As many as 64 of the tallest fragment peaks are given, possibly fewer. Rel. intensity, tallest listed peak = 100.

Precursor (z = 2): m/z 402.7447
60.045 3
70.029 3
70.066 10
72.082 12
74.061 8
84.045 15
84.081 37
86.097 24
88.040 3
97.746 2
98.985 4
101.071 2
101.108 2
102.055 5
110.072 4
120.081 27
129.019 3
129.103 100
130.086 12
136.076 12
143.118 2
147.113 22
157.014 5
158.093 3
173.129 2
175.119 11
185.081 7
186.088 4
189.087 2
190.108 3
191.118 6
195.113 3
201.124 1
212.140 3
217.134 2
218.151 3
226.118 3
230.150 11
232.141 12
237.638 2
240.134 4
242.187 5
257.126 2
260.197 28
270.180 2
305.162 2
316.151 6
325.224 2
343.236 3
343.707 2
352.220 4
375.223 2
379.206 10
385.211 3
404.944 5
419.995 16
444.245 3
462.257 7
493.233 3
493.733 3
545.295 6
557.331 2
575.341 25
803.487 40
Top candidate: TKLSDLK, probability 0.90
Modified residues: none
Formula: C35H65N9O12
Error: -0.5 ppm
Backbone bonds with an ion: 6 of 6
Order not shown by the fragments: none
Assigned peaks: 129.10 (y1-H2O), 84.08 (imm K-NH3), 260.20 (y2), 575.34 (y5), 86.10 (imm L/I), 147.11 (y1), 130.09 (y1-NH3), 230.15 (b2), 74.06 (a1), 462.26 (y4), 545.30 (b5), 316.15 (int(LSD)), 242.19 (y2-H2O), 352.22 (y6++), 212.14 (b2-H2O), 60.05 (imm S), 343.24 (b3), 88.04 (imm D), 444.25 (y4-H2O), 343.71 (y6-NH3++), 557.33 (y5-H2O), 375.22 (y3), 101.11 (imm K), 325.22 (b3-H2O)

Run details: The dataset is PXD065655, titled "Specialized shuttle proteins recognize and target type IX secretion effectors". Sample from Flavobacterium johnsoniae. Experimental condition: strain: CJ1827 (streptomycin-resistant derivative of ATCC 17061); material: cell lysate; medium: Casitone Yeast Extract (CYE); extract: anti-GFP co-immunoprecipitation after DSSO cross-linking. The peptides come from proteins digested with trypsin. Data were collected on Q Exactive Plus. Processing: isotope clusters collapsed and converted to charge 1; other peaks left as measured.